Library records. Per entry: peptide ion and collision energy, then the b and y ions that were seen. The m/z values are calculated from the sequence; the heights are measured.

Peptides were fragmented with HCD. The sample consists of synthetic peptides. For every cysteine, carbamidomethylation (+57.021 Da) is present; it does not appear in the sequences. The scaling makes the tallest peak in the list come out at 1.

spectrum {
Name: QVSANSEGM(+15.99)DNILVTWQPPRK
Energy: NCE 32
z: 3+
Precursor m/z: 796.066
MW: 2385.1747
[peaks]
[147.11,0.10] (y1)
[228.13,0.22] (b2)
[303.21,0.03] (y2)
[315.17,0.07] (b3)
[400.27,0.06] (y3)
[406.23,0.03] (y6^2+)
[456.76,0.05] (y7^2+)
[497.32,1.00] (y4)
[506.29,0.05] (y8^2+)
[587.28,0.03] (b6)
[625.38,0.29] (y5)
[676.40,0.03] (y11^2+)
[807.43,0.04] (y13^2+)
[811.46,0.30] (y6)
[835.94,0.07] (y14^2+)
[900.46,0.05] (y15^2+)
[912.51,0.73] (y7)
[943.98,0.06] (y16^2+)
[1001.00,0.04] (y17^2+)
[1011.57,0.45] (y8)
[1035.40,0.03] (b10)
[1080.03,0.06] (y19^2+)
[1124.66,0.39] (y9)
[1129.57,0.03] (y20^2+)
[1351.78,0.04] (y11)
[1466.81,0.03] (y12)
}

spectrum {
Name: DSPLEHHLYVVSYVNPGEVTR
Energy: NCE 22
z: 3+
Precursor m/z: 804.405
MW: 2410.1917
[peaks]
[175.12,0.03] (y1)
[203.07,0.02] (b2)
[276.17,0.03] (y2)
[329.68,0.16] (y6^2+)
[375.24,0.05] (y3)
[386.70,0.10] (y7^2+)
[413.20,0.02] (b4)
[436.24,0.04] (y8^2+)
[465.23,0.06] (b8^2+)
[504.28,0.02] (y4)
[517.77,0.05] (y9^2+)
[542.25,0.01] (b5)
[546.76,0.29] (b9^2+)
[561.28,0.10] (y10^2+)
[561.30,0.10] (y5)
[596.29,0.69] (b10^2+)
[610.82,0.06] (y11^2+)
[645.83,0.70] (b11^2+)
[658.35,0.83] (y6)
[660.35,0.04] (y12^2+)
[679.30,0.02] (b6)
[689.34,0.46] (b12^2+)
[770.88,0.34] (b13^2+)
[772.39,1.00] (y7)
[816.36,0.03] (b7)
[820.41,0.54] (b14^2+)
[871.46,0.50] (y8)
[877.43,0.45] (b15^2+)
[929.45,0.06] (b8)
[935.48,0.02] (y16^2+)
[1018.99,0.03] (b18^2+)
[1034.53,0.23] (y9)
[1056.55,0.02] (y18^2+)
[1068.52,0.02] (b19^2+)
[1092.51,0.06] (b9)
[1105.07,0.03] (y19^2+)
[1121.56,0.39] (y10)
[1191.58,0.08] (b10)
[1220.63,0.16] (y11)
[1290.65,0.07] (b11)
[1319.70,0.05] (y12)
[1377.68,0.03] (b12)
[1540.74,0.02] (b13)
[1639.81,0.02] (b14)
[1753.85,0.02] (b15)
}

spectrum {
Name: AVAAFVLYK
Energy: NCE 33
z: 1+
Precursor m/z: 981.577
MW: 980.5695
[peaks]
[147.11,0.09] (y1)
[171.11,0.07] (b2)
[242.15,0.30] (b3)
[310.18,0.27] (y2)
[313.19,0.50] (b4)
[423.26,0.39] (y3)
[460.26,1.00] (b5)
[522.33,0.27] (y4)
[559.32,0.54] (b6)
[669.40,0.14] (y5)
[672.41,0.15] (b7)
[740.43,0.09] (y6)
[811.47,0.09] (y7)
[835.47,0.02] (b8)
[910.54,0.01] (y8)
}